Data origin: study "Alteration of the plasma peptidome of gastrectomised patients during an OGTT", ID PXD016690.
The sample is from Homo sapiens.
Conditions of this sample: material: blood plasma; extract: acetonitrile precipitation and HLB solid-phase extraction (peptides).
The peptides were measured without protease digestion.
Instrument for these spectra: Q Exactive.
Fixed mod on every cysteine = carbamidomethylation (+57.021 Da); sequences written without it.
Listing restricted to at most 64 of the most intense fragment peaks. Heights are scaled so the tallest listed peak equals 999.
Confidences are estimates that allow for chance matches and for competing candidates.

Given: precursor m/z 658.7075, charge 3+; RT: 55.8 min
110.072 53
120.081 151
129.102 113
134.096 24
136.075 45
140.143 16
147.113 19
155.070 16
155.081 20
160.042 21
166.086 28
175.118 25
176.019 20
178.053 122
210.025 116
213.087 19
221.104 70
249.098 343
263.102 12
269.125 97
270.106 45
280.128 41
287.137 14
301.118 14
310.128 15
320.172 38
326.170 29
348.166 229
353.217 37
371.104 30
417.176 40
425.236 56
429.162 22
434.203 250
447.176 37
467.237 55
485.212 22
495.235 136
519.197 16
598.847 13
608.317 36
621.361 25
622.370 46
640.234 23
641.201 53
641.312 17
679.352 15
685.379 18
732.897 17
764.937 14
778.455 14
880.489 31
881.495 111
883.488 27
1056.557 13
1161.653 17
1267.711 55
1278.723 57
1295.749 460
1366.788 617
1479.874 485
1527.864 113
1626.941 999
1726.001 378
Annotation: H immonium 110.072, F immonium 120.081, a2 221.104, b2 249.098, a3 320.172, b3 348.166, a4 467.237, b4 495.235, b5 608.317, b6 679.352, y11-NH3 1278.723, y11 1295.749, y12 1366.788, y13 1479.874, y14 1626.941, y15 1726.001
Candidate sequences:
  (pyro)-QHVFLAPQQARSLLQRV	0.90
Modifications: cyclisation to pyroglutamate on the N-terminus
Share of listed intensity explained: 67%
Bonds covered: 5 of 16
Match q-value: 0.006
Source protein: Prothrombin (F2, P00734)
Protein's organism: Homo sapiens
Order taken from the database: Q1-H2, P7-V17